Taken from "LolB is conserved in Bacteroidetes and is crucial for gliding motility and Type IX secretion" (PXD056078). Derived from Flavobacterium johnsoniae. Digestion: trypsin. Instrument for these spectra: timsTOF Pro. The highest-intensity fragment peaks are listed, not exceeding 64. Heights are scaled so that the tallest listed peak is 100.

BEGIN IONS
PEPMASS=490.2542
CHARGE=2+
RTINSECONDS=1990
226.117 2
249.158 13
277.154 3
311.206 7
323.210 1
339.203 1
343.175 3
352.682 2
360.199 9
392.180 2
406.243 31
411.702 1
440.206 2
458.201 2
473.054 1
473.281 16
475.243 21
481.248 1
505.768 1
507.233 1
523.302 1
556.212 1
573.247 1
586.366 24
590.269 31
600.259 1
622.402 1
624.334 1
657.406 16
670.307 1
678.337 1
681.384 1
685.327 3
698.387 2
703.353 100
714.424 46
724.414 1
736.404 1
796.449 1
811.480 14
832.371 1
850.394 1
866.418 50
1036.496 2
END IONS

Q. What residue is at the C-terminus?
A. Residue: arginine (R).

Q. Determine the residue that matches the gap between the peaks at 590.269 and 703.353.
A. The spacing of 113.084 matches leucine or isoleucine (L/I), whose residue mass is 113.084.

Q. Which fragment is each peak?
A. 475.24 -> y3 | 590.27 -> y4 | 703.35 -> y5 | 866.42 -> y6 | 277.15 -> b2 | 573.25 -> y4-NH3 | 343.18 -> y5-H2O++ | 249.16 -> a2 | 481.25 -> p-H2O++ | 392.18 -> internal YLD

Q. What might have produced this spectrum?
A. IYLDNWR, 0.99

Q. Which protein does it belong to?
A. Glucose-6-phosphate 1-dehydrogenase (zwf, A0A1J7C3Z2), residues 330 to 336.

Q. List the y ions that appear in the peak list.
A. y3, y4, y5 and y6.

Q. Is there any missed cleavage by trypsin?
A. It has none.

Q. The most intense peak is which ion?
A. The signal at m/z 703.353 is annotated y5: the last 5 residues (LDNWR), charge 1+.